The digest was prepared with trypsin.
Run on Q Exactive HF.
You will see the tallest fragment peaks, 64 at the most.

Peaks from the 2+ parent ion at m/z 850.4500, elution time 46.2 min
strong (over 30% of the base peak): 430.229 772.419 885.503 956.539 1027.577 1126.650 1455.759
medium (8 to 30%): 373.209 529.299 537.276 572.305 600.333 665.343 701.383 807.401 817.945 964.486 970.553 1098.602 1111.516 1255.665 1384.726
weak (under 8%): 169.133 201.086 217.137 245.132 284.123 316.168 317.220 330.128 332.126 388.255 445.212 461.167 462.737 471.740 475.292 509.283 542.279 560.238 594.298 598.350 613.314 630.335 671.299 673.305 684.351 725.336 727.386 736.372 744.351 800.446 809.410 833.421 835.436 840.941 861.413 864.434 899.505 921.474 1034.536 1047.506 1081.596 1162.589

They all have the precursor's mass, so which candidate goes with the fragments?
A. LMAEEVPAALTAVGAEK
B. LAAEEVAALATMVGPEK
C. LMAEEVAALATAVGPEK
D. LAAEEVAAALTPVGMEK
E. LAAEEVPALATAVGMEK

Choose C, LMAEEVAALATAVGPEK. A count of matched b and y ions gives 8 for A, 5 for B, 16 for C, 2 for D and 1 for E.

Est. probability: 99%
Peaks accounted for: [(201.086, "internal AE"), (217.137, "a(2)"), (245.132, "b(2)"), (284.123, "internal GPE"), (316.168, "b(3)"), (330.128, "internal AEE"), (332.126, "internal MAE"), (373.209, "y(3)"), (430.229, "y(4)"), (445.212, "b(4)"), (461.167, "internal MAEE"), (529.299, "y(5)"), (600.333, "y(6)"), (684.351, "y(7)-NH3"), (701.383, "y(7)"), (744.351, "b(7)"), (772.419, "y(8)"), (885.503, "y(9)"), (956.539, "y(10)"), (1027.577, "y(11)"), (1126.650, "y(12)"), (1384.726, "y(14)"), (1455.759, "y(15)")]